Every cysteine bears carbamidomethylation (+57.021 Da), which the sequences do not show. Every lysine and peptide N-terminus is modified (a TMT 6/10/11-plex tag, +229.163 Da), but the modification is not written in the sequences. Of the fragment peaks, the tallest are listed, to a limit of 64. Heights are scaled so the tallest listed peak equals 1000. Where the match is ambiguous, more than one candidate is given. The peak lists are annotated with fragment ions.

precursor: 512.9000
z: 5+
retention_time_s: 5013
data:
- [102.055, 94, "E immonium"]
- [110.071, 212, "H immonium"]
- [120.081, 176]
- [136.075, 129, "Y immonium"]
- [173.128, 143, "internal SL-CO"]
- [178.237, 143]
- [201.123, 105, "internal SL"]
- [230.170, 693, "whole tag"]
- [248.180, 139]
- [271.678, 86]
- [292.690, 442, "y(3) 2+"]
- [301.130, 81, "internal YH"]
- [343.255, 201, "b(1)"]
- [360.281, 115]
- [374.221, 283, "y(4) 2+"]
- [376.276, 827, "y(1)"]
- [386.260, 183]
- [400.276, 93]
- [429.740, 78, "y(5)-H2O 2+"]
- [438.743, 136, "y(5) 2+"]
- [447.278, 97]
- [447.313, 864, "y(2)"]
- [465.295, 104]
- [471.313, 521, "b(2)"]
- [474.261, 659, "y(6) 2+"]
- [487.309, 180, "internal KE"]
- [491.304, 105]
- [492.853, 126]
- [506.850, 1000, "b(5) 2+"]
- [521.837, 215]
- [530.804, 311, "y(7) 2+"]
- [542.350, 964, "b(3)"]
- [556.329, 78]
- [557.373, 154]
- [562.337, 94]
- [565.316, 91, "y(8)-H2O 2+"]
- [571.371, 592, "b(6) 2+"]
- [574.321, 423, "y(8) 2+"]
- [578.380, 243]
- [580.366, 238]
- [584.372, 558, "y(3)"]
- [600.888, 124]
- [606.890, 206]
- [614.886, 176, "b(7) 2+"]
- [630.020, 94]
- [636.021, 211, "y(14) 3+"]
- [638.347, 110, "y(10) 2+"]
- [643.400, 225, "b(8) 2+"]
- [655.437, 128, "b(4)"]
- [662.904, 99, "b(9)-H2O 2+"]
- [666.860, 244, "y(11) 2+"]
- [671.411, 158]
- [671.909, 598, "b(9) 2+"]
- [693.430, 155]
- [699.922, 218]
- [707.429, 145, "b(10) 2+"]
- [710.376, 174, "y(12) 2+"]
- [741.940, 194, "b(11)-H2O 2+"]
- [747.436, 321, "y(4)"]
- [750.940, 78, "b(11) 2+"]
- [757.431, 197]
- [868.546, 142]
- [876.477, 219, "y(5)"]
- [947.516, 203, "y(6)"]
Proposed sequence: LQALKESGGASLAEYHAK [0.99]
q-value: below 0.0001
Source protein: Apolipoprotein A-I (APOA1, A0ABI7YH13)
Location: 251-268
Stretches of unproven order: none

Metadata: The biological source of the sample is Felis catus. Recorded for this sample: material: kidney medulla. Proteolytic enzyme: trypsin. Instrument | Orbitrap Fusion Lumos.